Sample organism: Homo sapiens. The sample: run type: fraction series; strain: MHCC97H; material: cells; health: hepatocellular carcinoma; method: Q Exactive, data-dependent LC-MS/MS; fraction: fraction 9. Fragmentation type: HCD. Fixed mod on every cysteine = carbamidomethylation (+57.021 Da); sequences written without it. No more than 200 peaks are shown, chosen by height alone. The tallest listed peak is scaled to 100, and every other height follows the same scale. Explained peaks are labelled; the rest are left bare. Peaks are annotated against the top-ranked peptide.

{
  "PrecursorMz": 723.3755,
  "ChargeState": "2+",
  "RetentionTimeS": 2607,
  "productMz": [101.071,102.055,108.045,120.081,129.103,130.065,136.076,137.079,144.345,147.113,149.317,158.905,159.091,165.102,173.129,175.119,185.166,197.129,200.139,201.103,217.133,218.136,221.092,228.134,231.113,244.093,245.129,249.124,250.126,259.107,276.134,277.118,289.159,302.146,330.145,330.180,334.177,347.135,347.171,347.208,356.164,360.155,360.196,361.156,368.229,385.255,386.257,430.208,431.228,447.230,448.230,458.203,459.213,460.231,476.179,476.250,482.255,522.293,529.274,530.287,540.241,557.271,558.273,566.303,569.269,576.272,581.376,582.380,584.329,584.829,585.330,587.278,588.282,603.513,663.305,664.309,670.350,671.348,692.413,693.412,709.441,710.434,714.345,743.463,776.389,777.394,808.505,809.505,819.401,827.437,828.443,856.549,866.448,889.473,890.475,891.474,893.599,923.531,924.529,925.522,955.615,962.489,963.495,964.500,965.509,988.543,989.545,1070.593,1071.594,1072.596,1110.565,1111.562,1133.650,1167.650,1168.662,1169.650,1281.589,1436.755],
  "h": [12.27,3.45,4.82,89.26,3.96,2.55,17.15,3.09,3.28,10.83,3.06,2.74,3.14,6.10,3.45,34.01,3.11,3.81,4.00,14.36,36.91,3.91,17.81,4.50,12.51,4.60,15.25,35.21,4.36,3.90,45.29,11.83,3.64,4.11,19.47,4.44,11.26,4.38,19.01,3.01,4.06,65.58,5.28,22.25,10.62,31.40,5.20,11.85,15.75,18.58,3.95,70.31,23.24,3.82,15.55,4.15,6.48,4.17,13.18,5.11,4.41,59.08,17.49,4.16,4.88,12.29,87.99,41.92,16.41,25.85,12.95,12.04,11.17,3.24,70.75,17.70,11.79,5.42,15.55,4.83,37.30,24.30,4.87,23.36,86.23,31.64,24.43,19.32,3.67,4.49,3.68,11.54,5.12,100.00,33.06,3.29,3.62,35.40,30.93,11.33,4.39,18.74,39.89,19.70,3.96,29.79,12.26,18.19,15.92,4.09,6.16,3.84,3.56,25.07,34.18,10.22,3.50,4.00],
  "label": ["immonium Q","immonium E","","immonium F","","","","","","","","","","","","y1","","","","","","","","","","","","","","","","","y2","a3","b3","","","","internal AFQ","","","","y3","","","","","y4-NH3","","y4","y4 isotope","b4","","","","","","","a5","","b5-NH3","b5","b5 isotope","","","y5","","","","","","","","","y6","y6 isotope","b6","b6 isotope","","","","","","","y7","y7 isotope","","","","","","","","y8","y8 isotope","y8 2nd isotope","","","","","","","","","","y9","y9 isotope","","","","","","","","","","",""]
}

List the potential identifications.
(-17.03)-QAFQVILSESANR
Probability correct: 99%

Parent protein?
Mitoguardin 1 (MIGA1, Q8NAN2), residues 393 to 405.

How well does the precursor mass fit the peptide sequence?
That is an error of +3.7 ppm, since the calculated m/z is 723.3728.

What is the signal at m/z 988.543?
m/z: 988.543 | Ion: y9 | Description: the last 9 residues (VILSESANR), charge 1+